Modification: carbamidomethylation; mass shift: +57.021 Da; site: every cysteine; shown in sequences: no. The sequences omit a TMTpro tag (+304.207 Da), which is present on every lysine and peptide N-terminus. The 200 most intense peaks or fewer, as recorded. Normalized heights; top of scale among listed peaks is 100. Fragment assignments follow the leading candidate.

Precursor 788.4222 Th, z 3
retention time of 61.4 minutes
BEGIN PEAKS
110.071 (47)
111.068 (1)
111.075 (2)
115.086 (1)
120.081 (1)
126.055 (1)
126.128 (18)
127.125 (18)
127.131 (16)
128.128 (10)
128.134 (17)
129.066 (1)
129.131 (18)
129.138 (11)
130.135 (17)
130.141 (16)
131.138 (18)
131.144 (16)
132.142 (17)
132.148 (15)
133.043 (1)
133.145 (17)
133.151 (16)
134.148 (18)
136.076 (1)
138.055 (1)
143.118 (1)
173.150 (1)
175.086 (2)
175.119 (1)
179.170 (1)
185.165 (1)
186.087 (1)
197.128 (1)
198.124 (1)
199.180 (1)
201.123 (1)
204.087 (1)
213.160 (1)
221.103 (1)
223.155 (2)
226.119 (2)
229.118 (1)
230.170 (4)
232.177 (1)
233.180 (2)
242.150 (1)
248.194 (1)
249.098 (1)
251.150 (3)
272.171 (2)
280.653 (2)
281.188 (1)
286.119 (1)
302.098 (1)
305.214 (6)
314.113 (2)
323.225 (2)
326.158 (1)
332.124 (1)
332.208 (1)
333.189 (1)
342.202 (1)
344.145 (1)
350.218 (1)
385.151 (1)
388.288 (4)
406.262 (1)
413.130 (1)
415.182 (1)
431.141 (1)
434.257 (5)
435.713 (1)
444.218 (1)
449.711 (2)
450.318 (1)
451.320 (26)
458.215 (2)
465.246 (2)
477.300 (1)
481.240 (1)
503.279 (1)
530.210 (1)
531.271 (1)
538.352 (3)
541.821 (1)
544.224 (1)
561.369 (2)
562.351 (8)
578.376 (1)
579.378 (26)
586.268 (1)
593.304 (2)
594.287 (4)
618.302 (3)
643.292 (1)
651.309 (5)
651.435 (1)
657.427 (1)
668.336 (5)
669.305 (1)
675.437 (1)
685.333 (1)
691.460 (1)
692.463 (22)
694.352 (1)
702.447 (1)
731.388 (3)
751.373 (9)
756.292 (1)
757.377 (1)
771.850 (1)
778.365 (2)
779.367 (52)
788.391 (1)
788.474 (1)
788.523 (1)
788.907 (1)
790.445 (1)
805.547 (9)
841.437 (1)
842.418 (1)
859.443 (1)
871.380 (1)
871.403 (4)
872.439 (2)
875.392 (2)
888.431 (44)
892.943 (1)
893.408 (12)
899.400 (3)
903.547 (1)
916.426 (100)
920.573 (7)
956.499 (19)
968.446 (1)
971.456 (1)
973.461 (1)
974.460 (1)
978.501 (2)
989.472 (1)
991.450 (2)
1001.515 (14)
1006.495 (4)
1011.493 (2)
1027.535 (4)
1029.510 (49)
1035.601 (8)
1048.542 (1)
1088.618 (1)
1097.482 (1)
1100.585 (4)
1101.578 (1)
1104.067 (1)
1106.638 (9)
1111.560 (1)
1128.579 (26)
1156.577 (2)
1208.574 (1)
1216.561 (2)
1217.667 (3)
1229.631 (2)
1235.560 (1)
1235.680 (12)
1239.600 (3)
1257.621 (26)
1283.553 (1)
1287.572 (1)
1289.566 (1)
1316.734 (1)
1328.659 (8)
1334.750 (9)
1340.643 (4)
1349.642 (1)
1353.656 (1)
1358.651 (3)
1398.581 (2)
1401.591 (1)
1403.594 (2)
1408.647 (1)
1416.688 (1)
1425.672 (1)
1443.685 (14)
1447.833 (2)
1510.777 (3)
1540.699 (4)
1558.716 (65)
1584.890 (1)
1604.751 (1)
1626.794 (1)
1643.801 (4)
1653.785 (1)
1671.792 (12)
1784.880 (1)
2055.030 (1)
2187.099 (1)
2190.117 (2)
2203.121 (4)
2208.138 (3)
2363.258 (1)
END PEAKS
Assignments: y1 (451.320), y2 (579.378), y3 (692.463), y4 (805.547), y5 (920.573), y6 (1035.601), y7 (1106.638), y8 (1235.680), y9 (1334.750), y10 (1447.833), y11 (1584.890), b1 (434.257), b2 (594.287), b3 (651.309), b4 (779.367), b5 (916.426), b6 (1029.510), b7 (1128.579), b8 (1257.621), b9 (1328.659), b10 (1443.685), b11 (1558.716), b12 (1671.792), b13 (1784.880), b13^2+ (892.943), y2-18 (561.369), y2-17 (562.351), y3-17 (675.437), y5-17 (903.547), y7-18 (1088.618), y8-18 (1217.667), y9-18 (1316.734), y14-18^2+ (956.499), b5-17 (899.400), b5-18^2+ (449.711), b6-18 (1011.493), b7-17 (1111.560), b8-18 (1239.600), b10-18 (1425.672), b11-18 (1540.699), b12-18 (1653.785), a1 (406.262), a4 (751.373), a5 (888.431), a6 (1001.515), a7 (1100.585), a8 (1229.631), a12 (1643.801), parent (2363.258), LV-28 internal (185.165), GQ internal (186.087), VE-28 internal (201.123), LV internal (213.160), HL-28 internal (223.155), VE internal (229.118), LQ internal (242.150), HL internal (251.150), ADD internal (302.098), LVE internal (342.202), DDL internal (344.145), HLV internal (350.218), VEAD internal (415.182), EADD internal (431.141), immonium H (110.071), immonium C(cam) (133.043), cleaved tag (305.214), tag reporter (126.128), tag reporter (127.125), tag reporter (127.131), tag reporter (128.128), tag reporter (128.134), tag reporter (129.131), tag reporter (129.138), tag reporter (130.135), tag reporter (130.141), tag reporter (131.138), tag reporter (131.144), tag reporter (132.142), tag reporter (132.148), tag reporter (133.145), tag reporter (133.151), tag reporter (134.148), immonium H isotope (111.075)
Candidate: ECGQHLVEADDLLQK
P(correct): 0.99
Mods: only the fixed ones; Mass error: -0.0 ppm; Species: Rattus norvegicus; Precursor neutral mass: 2362.245 Da; Order taken from the database: none

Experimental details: The sample under study is from Rattus norvegicus. The sample: material: hippocampus; time: young adult (8 weeks old at start); tmt mix: ethanol gavage and water gavage rats; fraction: 16. Protease for the digest: trypsin. Acquired on Q Exactive HF.